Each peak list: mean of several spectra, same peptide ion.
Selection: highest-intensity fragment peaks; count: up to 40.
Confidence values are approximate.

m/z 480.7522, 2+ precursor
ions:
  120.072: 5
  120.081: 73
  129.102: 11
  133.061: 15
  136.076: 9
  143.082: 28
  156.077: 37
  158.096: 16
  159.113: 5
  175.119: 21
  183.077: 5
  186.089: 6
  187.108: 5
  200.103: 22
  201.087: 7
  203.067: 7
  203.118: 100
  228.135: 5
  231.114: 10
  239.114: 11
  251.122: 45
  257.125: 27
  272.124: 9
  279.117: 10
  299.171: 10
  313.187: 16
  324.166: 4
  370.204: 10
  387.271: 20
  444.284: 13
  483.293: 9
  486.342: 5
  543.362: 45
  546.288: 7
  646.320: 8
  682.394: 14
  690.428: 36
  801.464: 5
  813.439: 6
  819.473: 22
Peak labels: 120.08 is F immonium, 156.08 is y1, 239.11 is y2-18, 251.12 is a2, 257.13 is y2, 279.12 is b2, 313.19 is internal AQI, 370.20 is y3, 483.29 is y4, 682.39 is y6, 813.44 is y7
Proposed peptide: FMAQILTH
Probability correct: 0.99
Mods: none | Matched intensity: 36%

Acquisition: Source organism: Escherichia coli. Fragmentation: HCD.